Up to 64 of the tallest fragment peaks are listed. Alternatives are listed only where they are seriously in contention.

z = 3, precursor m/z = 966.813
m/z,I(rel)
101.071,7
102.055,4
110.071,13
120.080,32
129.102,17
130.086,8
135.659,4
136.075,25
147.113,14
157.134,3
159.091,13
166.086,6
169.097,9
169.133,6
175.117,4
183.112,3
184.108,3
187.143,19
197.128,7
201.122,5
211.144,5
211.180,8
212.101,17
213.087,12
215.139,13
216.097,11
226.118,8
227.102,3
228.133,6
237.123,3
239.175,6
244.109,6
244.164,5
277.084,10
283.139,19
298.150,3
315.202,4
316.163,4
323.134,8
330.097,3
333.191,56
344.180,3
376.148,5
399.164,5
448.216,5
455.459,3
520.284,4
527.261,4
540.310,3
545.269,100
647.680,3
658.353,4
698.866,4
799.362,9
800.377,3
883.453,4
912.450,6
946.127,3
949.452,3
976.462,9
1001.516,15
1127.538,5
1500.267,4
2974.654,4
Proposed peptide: GSEFGAHILSGAVM[Oxidation]EPNALTELIPDWK, 90%
Backbone bonds with an ion: 11 of 26 | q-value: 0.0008 | Precursor neutral mass: 2897.417 Da
What each peak is: 102.055 = imm. E, 110.071 = imm. H, 120.080 = imm. F, 129.102 = y1-18, 130.086 = y1-17, 147.113 = y1, 159.091 = imm. W, 183.112 = LS-18 internal, 184.108 = PN-28 internal, 187.143 = LT-28 internal, 197.128 = LT-18 internal, 201.122 = LS internal, 211.144 = IP internal, 212.101 = PN internal, 213.087 = PD internal, 215.139 = LT internal, 216.097 = y3-17^2, 227.102 = EP internal, 228.133 = GAV internal, 277.084 = M[Oxidation]E internal, 283.139 = PNA internal, 316.163 = y2-17, 333.191 = y2, 344.180 = LTE internal, 376.148 = VM[Oxidation]E internal, 399.164 = PDW internal, 448.216 = y3, 527.261 = y4-18, 545.269 = y4, 658.353 = y5, 698.866 = y12^2, 799.362 = b8, 800.377 = b16^2, 883.453 = y7-17, 912.450 = b9, 949.452 = b19^2, 1001.516 = y8, 1127.538 = b12

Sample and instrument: Digest: trypsin. Acquisition was done on Q Exactive. Fragments with a clear isotope pattern were recalculated as singly charged ions.